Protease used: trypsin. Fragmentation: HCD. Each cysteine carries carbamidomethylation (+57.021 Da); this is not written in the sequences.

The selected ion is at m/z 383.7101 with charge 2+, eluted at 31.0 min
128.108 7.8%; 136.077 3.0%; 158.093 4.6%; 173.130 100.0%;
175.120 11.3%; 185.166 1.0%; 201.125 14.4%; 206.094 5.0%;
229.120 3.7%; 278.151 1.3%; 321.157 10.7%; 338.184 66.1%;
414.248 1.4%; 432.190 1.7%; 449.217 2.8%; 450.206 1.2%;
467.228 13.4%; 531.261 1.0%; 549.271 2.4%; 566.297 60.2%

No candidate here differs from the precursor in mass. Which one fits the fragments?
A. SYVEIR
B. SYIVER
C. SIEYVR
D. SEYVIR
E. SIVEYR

Answer: E
b and y ions with a match: 1 for A, 1 for B, 3 for C, 1 for D and 5 for E.

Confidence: strong
Explained peaks:
136.077	Y immonium
158.093	y1-NH3
173.130	a2
175.120	y1
201.125	b2
229.120	int(VE)
321.157	y2-NH3
338.184	y2
449.217	y3-H2O
450.206	y3-NH3
467.228	y3
549.271	y4-NH3
566.297	y4